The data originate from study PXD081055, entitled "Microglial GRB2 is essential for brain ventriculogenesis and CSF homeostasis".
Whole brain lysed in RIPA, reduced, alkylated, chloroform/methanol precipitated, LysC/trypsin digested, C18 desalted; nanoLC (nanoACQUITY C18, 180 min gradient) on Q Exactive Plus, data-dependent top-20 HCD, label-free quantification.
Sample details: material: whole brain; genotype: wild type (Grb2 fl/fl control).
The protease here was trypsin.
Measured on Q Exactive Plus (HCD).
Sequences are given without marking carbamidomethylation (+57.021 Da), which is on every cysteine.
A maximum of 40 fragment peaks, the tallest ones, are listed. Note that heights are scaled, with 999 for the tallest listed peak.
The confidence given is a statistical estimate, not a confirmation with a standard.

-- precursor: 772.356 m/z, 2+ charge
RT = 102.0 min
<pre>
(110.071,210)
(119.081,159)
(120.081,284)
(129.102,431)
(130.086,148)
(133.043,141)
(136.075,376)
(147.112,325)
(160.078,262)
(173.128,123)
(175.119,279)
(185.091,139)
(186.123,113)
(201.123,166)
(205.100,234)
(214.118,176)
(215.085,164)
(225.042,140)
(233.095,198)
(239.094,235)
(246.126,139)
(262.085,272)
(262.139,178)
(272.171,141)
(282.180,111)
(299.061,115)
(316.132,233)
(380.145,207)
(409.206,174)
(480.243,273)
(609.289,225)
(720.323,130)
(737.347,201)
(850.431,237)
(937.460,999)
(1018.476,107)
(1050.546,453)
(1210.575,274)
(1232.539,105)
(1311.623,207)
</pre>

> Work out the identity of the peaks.
y1 = 147.112, y2 = 262.139, y3 = 409.206, y4 = 480.243, y5 = 609.289, y6 = 737.347, y7 = 850.431, y8 = 937.460, y9 = 1050.546, y10 = 1210.575, y11 = 1311.623, b2 = 233.095, y1-H2O = 129.102, y1-NH3 = 130.086, y6-NH3 = 720.323, b2-H2O = 215.085, b3-H2O = 316.132, a2 = 205.100, IS-CO internal = 173.128, IS internal = 201.123, TC internal = 262.085, immonium F = 120.081, immonium C(cam) = 133.043

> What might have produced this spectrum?
MTTCISLQEAFDK
P(correct): 90%

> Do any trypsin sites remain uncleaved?
None.

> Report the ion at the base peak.
The ion at m/z 937.460 is y8, corresponding to the last 8 residues (SLQEAFDK), charge 1+.

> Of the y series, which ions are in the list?
y1, y2, y3, y4, y5, y6, y7, y8, y9, y10 and y11.